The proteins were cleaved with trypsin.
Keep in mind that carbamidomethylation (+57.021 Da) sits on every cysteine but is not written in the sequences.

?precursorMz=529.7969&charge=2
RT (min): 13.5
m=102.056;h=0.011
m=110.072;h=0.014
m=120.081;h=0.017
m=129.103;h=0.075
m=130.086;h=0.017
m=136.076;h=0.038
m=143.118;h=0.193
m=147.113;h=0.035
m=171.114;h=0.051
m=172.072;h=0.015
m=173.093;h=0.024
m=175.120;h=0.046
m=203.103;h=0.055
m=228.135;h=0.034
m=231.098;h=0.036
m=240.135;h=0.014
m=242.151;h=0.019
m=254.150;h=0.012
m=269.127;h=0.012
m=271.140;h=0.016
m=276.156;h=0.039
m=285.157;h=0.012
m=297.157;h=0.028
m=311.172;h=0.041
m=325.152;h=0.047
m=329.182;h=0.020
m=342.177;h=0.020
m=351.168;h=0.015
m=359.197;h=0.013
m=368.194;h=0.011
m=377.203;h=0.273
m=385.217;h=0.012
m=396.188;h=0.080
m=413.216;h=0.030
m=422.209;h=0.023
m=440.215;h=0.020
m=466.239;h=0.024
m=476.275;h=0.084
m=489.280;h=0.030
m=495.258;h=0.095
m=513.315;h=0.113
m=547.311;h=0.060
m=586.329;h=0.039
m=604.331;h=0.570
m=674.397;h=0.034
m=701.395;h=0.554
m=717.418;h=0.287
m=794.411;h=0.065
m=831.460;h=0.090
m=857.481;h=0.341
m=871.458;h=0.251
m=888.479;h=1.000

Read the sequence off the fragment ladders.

Precursor (2+) at m/z 529.7969: neutral mass 1057.579 Da.

y series, read from the C-terminus, beginning at water plus a proton (19.018):
y1 147.113: +128.095 = K
y2 276.156: +129.043 = E
y3 377.203: +101.047 = T
y4 476.275: +99.072 = V
y5 547.311: +71.036 = A
y6 604.331: +57.020 = G
y7 717.418: +113.087 = L/I
y8 831.460: +114.042 = N
y9 888.479: +57.019 = G
The whole peptide (MH+) lies 170.11 above the last y ion, matching tentatively A + V, or G + L/I, order unknown

Take a proton (1.007) as the start and read the b series from the N-terminus:
b2 171.114: +170.107 = tentatively A + V, or G + L/I, order unknown
b3 228.135: +57.021 = G
b4 342.177: +114.042 = N

From these steps alone: [gap 170.107]GNLGAVTEK. L = Leu or Ile.

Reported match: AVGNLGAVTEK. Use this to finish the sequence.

170.107 = AV (calculated 170.106)
Its calculated mass is 1057.577 Da, and the precursor gives 1057.579.

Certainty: 99%
Peak labels: {"y1+": 147.113, "y2+": 276.156, "y3+": 377.203, "y4+": 476.275, "y5+": 547.311, "y6+": 604.331, "y7+": 717.418, "y8+": 831.460, "y9+": 888.479, "b2+": 171.114, "b3+": 228.135, "b4+": 342.177, "y1-H2O+": 129.103, "y1-NH3+": 130.086, "y3-H2O+": 359.197, "y6-H2O+": 586.329, "y9-NH3+": 871.458, "b4-NH3+": 325.152, "b6-NH3+": 495.258, "a2+": 143.118, "int(GN)": 172.072, "int(TE-CO)": 203.103, "int(TE)": 231.098, "int(LGA)": 242.151, "int(VGN)": 271.140, "int(GNL)": 285.157, "int(GAVT)": 329.182, "imm(E)": 102.056}